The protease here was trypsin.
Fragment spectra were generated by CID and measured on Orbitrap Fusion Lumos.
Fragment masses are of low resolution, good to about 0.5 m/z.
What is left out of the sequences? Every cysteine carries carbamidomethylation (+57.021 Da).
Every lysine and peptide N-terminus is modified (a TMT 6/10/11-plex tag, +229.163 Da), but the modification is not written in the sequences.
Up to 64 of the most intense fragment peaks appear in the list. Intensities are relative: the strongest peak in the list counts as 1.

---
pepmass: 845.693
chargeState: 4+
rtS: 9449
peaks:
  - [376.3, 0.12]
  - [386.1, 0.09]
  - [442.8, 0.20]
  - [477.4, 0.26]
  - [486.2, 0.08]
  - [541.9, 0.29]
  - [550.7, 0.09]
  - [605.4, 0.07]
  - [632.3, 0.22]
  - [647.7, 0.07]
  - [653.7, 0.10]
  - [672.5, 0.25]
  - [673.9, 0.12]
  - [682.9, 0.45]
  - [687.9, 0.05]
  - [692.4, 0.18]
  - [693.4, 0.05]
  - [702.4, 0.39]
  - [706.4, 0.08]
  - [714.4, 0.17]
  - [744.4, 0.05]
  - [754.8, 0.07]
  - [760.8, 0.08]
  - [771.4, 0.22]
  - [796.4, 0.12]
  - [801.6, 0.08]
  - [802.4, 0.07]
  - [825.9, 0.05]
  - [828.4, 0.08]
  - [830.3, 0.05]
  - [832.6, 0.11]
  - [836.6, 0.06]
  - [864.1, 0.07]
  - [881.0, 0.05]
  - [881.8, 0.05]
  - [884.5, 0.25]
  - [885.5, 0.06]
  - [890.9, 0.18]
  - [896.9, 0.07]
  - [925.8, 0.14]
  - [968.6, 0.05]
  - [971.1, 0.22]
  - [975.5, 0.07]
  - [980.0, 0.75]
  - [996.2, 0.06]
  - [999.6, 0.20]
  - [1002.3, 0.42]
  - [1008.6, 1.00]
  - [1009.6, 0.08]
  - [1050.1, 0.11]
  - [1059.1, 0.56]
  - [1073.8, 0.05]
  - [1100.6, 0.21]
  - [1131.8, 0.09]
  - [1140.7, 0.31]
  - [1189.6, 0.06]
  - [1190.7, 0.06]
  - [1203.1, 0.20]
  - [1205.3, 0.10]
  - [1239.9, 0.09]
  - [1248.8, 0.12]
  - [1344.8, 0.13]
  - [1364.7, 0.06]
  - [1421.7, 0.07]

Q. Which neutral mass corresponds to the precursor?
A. Neutral mass = 4 × (m/z − 1.00728) = 3378.743 Da.

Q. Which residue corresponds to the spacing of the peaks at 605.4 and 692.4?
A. The gap comes to 87.0. The residue that fits is serine (S), residue mass 87.0.

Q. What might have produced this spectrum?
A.
#1 LSGGQVLSEYTGPTSADLDHFPSVSQTK (very high)

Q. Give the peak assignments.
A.
376.3  y1
442.8  b7²⁺
477.4  y2
605.4  y3
632.3  b10²⁺
653.7  y16³⁺
672.5  b5
682.9  b11²⁺
687.9  y10²⁺
692.4  y4
693.4  y4 iso1
706.4  y18³⁺
744.4  y11²⁺
760.8  y19³⁺
771.4  b6
801.6  b14-H2O²⁺
884.5  b7
885.5  b7 iso1
971.1  y16-H2O²⁺
975.5  y7
980.0  y16²⁺
999.6  y17-H2O²⁺
1008.6  y17²⁺
1050.1  y18-H2O²⁺
1059.1  y18²⁺
1100.6  b9
1131.8  y19-H2O²⁺
1140.7  y19²⁺
1203.1  b21²⁺
1205.3  y20²⁺
1248.8  y21²⁺
1344.8  b24²⁺
1364.7  b11
1421.7  b12

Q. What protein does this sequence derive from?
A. E3 ubiquitin-protein ligase RNF169 (RNF169, Q8NCN4), residues 484 to 511.

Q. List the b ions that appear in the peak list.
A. b5, b6, b7, b9, b10, b11, b12, b21 and b24.

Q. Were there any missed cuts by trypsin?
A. No, none.